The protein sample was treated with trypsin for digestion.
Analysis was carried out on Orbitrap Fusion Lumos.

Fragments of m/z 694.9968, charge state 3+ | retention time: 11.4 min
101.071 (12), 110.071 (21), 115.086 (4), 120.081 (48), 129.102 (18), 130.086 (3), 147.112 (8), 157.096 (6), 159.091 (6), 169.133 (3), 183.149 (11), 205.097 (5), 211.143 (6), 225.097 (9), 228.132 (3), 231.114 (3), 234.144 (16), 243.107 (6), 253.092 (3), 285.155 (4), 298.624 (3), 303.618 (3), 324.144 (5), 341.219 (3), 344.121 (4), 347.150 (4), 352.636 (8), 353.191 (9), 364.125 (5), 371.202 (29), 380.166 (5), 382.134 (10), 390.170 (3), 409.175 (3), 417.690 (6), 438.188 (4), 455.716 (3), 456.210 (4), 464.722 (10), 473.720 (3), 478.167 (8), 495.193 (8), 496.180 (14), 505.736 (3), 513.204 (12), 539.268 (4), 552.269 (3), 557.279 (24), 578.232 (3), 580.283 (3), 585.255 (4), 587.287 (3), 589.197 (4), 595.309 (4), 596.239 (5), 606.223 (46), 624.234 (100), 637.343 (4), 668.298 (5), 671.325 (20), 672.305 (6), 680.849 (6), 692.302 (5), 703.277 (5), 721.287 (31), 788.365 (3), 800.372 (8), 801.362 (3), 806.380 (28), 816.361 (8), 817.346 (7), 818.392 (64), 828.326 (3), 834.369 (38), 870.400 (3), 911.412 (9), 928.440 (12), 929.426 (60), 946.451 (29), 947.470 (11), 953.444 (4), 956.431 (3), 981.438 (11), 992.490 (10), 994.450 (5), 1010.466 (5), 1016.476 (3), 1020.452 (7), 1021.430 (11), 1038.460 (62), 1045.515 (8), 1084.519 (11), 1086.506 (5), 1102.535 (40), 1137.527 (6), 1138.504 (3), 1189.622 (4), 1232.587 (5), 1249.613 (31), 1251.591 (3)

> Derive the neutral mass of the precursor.
2081.969 Da. Working: subtract the proton mass 1.00728 from the m/z, then multiply by 3.

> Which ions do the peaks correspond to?
147.112 y_1 +K, 234.144 y_2 +S, 371.202 y_3 +H, 557.279 y_4 +W, 671.325 y_5 +N, 818.392 y_6 +F, 946.451 y_7 +Q, 1045.515 y_8 +V, 1102.535 y_9 +G, 1249.613 y_10 +F, 382.134 b_3 +EDH, 496.180 b_4 +N, 624.234 b_5 +Q, 721.287 b_6 +P, 834.369 b_7 +L, 417.690 b_7 2+, 981.438 b_8 +F, 1038.460 b_9 +G, 1137.527 b_10 +V, 129.102 y_1-H2O, 130.086 y_1-NH3, 353.191 y_3-H2O, 539.268 y_4-H2O, 800.372 y_6-H2O, 801.362 y_6-NH3, 928.440 y_7-H2O, 929.426 y_7-NH3, 464.722 y_7-H2O 2+, 1084.519 y_9-H2O, 1232.587 y_10-NH3, 364.125 b_3-H2O, 478.167 b_4-H2O, 606.223 b_5-H2O, 303.618 b_5-H2O 2+, 703.277 b_6-H2O, 352.636 b_6-NH3 2+, 816.361 b_7-H2O, 817.346 b_7-NH3, 409.175 b_7-NH3 2+, 1020.452 b_9-H2O, 1021.430 b_9-NH3, 596.239 a_5, 806.380 a_7, 953.444 a_8, 1010.466 a_9, 157.096 internal GV, 183.149 internal PL-CO, 205.097 internal FG, 211.143 internal PL, 225.097 internal HS, 228.132 internal VQ, 243.107 internal NQ, 253.092 internal DH, 285.155 internal GVQ, 324.144 internal WH, 380.166 internal HNQ, 438.188 internal NWH, 495.193 internal DHNQ, 585.255 internal FNWH, 101.071 imm Q, 110.071 imm H, 120.081 imm F, 159.091 imm W

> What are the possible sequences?
EDHNQPLFGVQFNWHSK
Probability correct: 0.99
Other contenders: none

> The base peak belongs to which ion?
m/z 624.234 is identified as b_5, representing the first 5 residues (EDHNQ), charge 1+.

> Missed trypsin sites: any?
Missed cleavages: none.